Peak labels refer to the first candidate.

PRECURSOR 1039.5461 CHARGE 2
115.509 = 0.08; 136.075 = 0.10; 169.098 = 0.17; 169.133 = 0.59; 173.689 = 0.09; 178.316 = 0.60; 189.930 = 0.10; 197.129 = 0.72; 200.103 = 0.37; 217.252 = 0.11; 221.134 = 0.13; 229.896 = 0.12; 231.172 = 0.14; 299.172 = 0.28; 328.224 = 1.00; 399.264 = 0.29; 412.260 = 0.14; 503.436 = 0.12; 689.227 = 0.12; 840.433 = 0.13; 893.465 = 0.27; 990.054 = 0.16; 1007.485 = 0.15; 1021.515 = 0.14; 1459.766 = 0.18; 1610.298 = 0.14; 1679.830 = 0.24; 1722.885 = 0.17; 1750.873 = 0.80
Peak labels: 231.17 y2; 328.22 y3; 399.26 y4; 200.10 b2; 299.17 b3; 412.26 b4; 893.47 b8; 1459.77 b14; 1679.83 b16; 840.43 b16^2+; 1750.87 b17; 1722.89 a17; 169.10 int. AP; 169.13 int. PV-CO; 197.13 int. PV; 136.08 Y immonium
Suggested sequence: AQVIVMNHPGQIGNGYAPVL
Probability correct: 90%
Could also be: none
Formula: C93H148N26O26S; Mass error: -0.1 ppm; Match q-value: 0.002; Observed mass: 2077.078 Da

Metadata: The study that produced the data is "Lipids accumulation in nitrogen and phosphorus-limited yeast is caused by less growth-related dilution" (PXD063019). Species in the dataset: Yarrowia lipolytica and Rhodotorula toruloides. Sample details: strain: IFO0880; material: cells; method: label-free data-dependent acquisition, Orbitrap Fusion Lumos. Enzyme used for proteolysis: trypsin. The fragments were produced by HCD.